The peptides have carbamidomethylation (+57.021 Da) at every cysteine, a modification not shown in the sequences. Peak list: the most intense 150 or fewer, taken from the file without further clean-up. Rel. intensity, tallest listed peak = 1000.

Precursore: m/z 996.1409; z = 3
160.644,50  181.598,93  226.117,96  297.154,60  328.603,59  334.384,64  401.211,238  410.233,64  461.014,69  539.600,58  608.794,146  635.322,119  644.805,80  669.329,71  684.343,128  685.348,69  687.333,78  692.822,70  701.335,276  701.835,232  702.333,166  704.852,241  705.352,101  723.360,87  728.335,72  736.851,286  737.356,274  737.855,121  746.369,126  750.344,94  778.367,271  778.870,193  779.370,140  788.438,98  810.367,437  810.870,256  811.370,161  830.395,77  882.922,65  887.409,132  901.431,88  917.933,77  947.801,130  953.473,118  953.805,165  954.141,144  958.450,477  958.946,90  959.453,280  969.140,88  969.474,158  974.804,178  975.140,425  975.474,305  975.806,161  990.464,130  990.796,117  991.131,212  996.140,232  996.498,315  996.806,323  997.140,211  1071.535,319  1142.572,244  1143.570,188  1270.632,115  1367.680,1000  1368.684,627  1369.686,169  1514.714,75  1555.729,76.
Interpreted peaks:
401.21 → y3 +PER
830.40 → y7
901.43 → y8 +A
958.45 → y9 +G
1071.54 → y10 +L
1142.57 → y11 +A
1270.63 → y12 +Q
1367.68 → y13 +P
684.34 → y13^2+
1514.71 → y14 +M[+15.9949]
788.44 → b7
608.79 → b11^2+
701.34 → b13^2+ +AN
736.85 → b14^2+ +A
810.37 → b15^2+ +M[+15.9949]
692.82 → b13-NH3^2+
728.34 → b14-NH3^2+
1555.73 → b15-CH4SO
974.80 → p-CH4SO^3+
990.46 → p-NH3^3+
996.14 → p^3+
226.12 → PQ internal
297.15 → PQA internal
701.84 → b13^2+ M+1
702.33 → b13^2+ M+2
737.36 → b14^2+ M+1
737.86 → b14^2+ M+2
810.87 → b15^2+ M+1
811.37 → b15^2+ M+2
959.45 → y9 M+1
975.14 → p-CH4SO^3+ M+1
975.47 → p-CH4SO^3+ M+2
975.81 → p-CH4SO^3+ M+3
990.80 → p-NH3^3+ M+1
991.13 → p-NH3^3+ M+2
1143.57 → y11 M+1
1368.68 → y13 M+1
1369.69 → y13 M+2
Likeliest peptide: RLLGSFNHGSM[+15.9949]ANAM[+15.9949]PQALGAQATEPER
Confidence: 0.90
Calculated mass: 2985.4185 Da
Precursor error: -5.9 ppm
Share of listed intensity explained: 68%
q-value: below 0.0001
Observed mass: 2985.401 Da
Order taken from the database: R1-N7, H8-M11, A12-N13, Q22-E25, P26-R28

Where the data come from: Peptides were generated by digestion with trypsin. The instrument was Orbitrap Fusion Lumos, and the fragmentation method was HCD.